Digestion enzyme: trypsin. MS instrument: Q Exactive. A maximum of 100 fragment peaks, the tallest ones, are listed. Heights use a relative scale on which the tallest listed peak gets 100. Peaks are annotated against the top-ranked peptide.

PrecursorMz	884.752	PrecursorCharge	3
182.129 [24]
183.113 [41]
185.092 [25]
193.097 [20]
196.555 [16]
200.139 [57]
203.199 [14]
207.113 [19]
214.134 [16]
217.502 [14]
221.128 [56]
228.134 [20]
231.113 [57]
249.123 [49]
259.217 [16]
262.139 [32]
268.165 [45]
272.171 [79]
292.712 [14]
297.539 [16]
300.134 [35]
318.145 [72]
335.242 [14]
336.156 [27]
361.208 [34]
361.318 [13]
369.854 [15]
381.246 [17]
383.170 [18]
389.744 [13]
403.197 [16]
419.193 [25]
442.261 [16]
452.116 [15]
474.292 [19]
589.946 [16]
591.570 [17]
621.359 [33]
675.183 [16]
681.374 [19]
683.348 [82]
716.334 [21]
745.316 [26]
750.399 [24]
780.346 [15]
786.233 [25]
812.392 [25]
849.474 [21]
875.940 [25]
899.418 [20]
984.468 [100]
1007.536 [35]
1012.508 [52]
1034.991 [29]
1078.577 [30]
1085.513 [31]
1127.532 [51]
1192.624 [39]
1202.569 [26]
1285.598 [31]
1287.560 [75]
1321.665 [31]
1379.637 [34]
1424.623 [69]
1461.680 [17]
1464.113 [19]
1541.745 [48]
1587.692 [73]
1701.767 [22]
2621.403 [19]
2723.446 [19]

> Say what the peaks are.
272.171 [y2 +PR], 683.348 [y6], 812.392 [y7 +E], 899.418 [y8 +S], 1012.508 [y9 +L], 1127.532 [y10 +D], 1287.560 [y11 +C[Carbamidomethyl]], 1424.623 [y12 +H], 1587.692 [y13 +Y], 984.468 [y17 2+], 1034.991 [y18 2+ +T], 1085.513 [y19 2+ +T], 1202.569 [y21 2+ +SF], 249.123 [b2 +FT], 336.156 [b3 +S], 231.113 [b2-H2O], 318.145 [b3-H2O], 221.128 [a2], 268.165 [internal PGI], 681.374 [internal PGIIYH]

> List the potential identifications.
FTSFTTPGIIYHC[Carbamidomethyl]DLSEPNAEPR (0.99)

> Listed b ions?
b2 and b3.

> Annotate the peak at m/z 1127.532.
m/z 1127.532 is identified as y10, representing the last 10 residues (DLSEPNAEPR), charge 1+.